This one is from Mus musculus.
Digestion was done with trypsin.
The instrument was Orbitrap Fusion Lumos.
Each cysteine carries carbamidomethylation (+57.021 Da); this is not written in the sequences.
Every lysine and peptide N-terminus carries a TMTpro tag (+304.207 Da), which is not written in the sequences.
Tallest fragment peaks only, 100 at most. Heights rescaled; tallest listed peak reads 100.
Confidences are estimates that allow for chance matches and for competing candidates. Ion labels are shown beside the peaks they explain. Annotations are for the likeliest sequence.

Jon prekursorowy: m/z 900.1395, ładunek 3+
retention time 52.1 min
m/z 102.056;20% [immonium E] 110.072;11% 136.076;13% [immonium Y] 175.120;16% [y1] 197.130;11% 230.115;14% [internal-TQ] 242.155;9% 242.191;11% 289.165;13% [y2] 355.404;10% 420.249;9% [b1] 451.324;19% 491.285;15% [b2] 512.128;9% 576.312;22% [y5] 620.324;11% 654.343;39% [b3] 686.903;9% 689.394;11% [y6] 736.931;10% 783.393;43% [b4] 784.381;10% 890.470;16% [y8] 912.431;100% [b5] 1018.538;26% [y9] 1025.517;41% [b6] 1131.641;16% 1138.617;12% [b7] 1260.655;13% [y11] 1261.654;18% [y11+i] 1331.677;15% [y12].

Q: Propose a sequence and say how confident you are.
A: DAYEELLTQAEIQSNISTVNR, probability 0.99

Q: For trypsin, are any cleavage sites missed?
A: It has none.

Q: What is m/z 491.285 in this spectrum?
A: m/z 491.285, ion b2, the first 2 residues (DA), charge 1+.

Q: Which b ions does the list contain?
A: b1, b2, b3, b4, b5, b6 and b7.